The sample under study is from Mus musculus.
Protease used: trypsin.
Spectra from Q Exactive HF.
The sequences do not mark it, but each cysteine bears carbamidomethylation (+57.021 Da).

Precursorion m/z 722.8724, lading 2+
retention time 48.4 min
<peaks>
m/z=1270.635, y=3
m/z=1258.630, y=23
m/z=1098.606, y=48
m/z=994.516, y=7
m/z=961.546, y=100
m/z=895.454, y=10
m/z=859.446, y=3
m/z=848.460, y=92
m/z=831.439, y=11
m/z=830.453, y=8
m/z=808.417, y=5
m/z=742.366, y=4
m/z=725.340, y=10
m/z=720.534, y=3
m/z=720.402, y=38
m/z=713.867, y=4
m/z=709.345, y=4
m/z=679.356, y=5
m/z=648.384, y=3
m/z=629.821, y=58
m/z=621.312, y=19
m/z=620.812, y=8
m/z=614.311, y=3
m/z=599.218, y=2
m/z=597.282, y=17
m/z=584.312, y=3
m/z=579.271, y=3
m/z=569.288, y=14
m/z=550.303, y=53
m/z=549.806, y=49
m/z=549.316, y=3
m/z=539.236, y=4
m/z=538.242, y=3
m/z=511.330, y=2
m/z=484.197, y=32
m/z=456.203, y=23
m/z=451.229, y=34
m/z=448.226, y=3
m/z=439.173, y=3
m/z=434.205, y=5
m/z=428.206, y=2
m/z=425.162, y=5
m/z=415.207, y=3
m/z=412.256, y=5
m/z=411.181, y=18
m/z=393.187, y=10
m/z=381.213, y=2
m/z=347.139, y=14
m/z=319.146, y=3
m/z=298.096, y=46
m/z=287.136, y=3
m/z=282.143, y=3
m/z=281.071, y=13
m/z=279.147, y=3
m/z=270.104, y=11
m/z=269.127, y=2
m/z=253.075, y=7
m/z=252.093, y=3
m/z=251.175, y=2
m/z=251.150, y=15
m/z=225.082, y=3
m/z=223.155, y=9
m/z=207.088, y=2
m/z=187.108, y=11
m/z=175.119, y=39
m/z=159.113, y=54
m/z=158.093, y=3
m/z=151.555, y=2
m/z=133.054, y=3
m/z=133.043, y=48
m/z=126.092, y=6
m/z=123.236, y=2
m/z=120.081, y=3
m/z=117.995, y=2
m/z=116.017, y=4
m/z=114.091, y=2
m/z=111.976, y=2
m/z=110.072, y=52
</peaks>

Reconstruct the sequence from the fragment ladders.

At charge 2+, a precursor m/z of 722.8724 gives a neutral mass of 1443.730 Da.

y series, C-terminal end first, starting from the mass of water plus a proton (19.018):
y1 175.119: +156.101 = R
y3 451.229: +276.110 = a gap, perhaps E + F
y4 550.303: +99.074 = V
y 720.402: +170.099 = a gap, perhaps A + V, or G + L/I
y 848.460: +128.058 = Q
y 961.546: +113.086 = L/I
y 1098.606: +137.060 = H
y 1258.630: +160.024 = C(+57.02)
Interval from the last y ion to the full peptide (MH+): 186.11 = a gap, perhaps S + V

Here is the b series, read from the N-terminus and starting from a proton (1.007):
b2 187.108: +186.101 = a gap, perhaps S + V
b3 347.139: +160.031 = C(+57.02)
b4 484.197: +137.058 = H
b5 597.282: +113.085 = L/I
b6 725.340: +128.058 = Q
b 895.454: +170.114 = a gap, perhaps A + V, or G + L/I
b 994.516: +99.062 = V
b 1270.635: +276.119 = a gap, perhaps E + F
(MH+ - H2O) less the final b ion: 156.09 = R

Result: [186.101 Da]CHLQ[170.114 Da]V[276.119 Da]R, incomplete where a mass is shown. Leu and Ile weigh the same, so both are written L.

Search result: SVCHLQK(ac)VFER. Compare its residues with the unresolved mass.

SV weighs 186.100, for the gap of 186.101.
K(ac) weighs 170.106, for the gap of 170.114.
FE weighs 276.111, for the gap of 276.119.
Calculated mass 1443.729 Da; observed 1443.730 Da.

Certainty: confident, 99%
Annotated peaks: 110.072 = immonium H, 120.081 = immonium F, 126.092 = immonium K(ac)-NH3, 133.043 = immonium C(cam), 158.093 = y1-NH3, 159.113 = a2, 175.119 = y1, 187.108 = b2, 223.155 = internal HL-CO, 251.150 = internal HL, 270.104 = internal CH-CO, 287.136 = y2-NH3, 298.096 = internal CH, 319.146 = a3, 347.139 = b3, 411.181 = internal CHL, 412.256 = internal LQK(ac), 434.205 = y3-NH3, 448.226 = b7^2+, 451.229 = y3, 456.203 = a4, 484.197 = b4, 539.236 = internal CHLQ, 549.316 = internal HLQK(ac), 549.806 = y8^2+, 550.303 = y4, 569.288 = a5, 579.271 = b5-H2O, 597.282 = b5, 620.812 = y9-H2O^2+, 621.312 = y9-NH3^2+, 629.821 = y9^2+, 679.356 = y10^2+, 713.867 = precursor-H2O^2+, 720.402 = y5, 725.340 = b6, 830.453 = y6-H2O, 831.439 = y6-NH3, 848.460 = y6, 895.454 = b7, 961.546 = y7, 994.516 = b8, 1098.606 = y8, 1258.630 = y9, 1270.635 = b10